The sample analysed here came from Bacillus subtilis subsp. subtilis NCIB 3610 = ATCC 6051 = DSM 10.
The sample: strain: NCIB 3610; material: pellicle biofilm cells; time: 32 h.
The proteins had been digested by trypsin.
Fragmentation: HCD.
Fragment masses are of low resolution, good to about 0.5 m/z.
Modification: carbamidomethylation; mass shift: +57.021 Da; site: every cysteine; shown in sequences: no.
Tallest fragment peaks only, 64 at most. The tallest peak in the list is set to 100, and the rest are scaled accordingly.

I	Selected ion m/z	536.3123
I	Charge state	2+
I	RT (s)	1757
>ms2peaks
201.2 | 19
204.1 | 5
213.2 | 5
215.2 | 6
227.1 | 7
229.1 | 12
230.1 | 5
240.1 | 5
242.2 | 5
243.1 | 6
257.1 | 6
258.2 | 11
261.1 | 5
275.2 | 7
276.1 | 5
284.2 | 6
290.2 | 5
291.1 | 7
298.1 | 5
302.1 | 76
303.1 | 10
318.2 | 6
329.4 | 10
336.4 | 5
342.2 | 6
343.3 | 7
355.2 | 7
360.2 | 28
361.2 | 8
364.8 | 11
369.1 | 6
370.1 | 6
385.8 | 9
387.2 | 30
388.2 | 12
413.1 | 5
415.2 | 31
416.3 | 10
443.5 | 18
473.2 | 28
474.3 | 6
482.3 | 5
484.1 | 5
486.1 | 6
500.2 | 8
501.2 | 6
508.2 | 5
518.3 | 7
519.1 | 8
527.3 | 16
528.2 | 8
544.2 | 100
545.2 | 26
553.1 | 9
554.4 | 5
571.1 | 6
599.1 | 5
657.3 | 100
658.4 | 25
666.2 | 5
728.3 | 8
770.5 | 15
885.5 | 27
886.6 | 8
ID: GEDIIAIGKR [confident]
Molecular formula: C46H82N14O15
Matched intensity: 66%
Observed mass: 1070.610 Da
Order not fixed by the main ion series: G1-E2, G8-R10
Identified fragments:
b3-H2O+: 284.2
b3+: 302.1
y6++: 329.4
y3-H2O+: 342.2
y3-NH3+: 343.3
y3+: 360.2
y3+ M+1: 361.2
y7++: 385.8
a4+: 387.2
b4+: 415.2
b4+ M+1: 416.3
y8++: 443.5
y4+: 473.2
y4+ M+1: 474.3
y5+: 544.2
y5+ M+1: 545.2
b6+: 599.1
y6+: 657.3
y6+ M+1: 658.4
y7+: 770.5
y8+: 885.5
y8+ M+1: 886.6